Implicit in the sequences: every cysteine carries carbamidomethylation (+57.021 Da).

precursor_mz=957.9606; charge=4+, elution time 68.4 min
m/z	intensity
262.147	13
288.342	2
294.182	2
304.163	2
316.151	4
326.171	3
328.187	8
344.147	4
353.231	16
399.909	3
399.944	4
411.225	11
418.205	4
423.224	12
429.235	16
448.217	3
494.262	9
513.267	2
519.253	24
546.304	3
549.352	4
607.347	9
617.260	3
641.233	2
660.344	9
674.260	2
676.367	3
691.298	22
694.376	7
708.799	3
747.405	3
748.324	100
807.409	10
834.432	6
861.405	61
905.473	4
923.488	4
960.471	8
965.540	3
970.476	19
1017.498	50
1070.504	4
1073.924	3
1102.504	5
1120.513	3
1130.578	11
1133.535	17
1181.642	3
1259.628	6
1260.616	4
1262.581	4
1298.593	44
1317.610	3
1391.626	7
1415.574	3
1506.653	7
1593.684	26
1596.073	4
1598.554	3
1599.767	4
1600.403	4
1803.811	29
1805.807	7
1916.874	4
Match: LDVTPPVEALSASAFGNNNQPLSDEEYYFNKNER
Match confidence: 0.90
Precursor mass error: +5.7 ppm | Bonds covered: 14 of 33 | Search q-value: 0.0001 | Residues the ladder does not order: L1-V3, P5-Q20, P21-L22, E33-R34
Ions assigned: y2 304.163 | y3 418.205 | y4 546.304 | y5 660.344 | y6 807.409 | y7 970.476 | y8 1133.535 | y9 1262.581 | y10 1391.626 | y11 1506.653 | y12 1593.684 | y14 1803.811 | b3 328.187 | b4 429.235 | b4-H2O 411.225 | PPV internal 294.182 | DVT internal 316.151 | PVE internal 326.171 | PPVE internal 423.224 | PPVEA internal 494.262 | PPVEAL internal 607.347

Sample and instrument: The biological material was derived from Schistosoma mansoni. Conditions of this sample: material: esophageal fragment; time: adult, 45 days after mouse infection. Proteolysis was carried out with trypsin.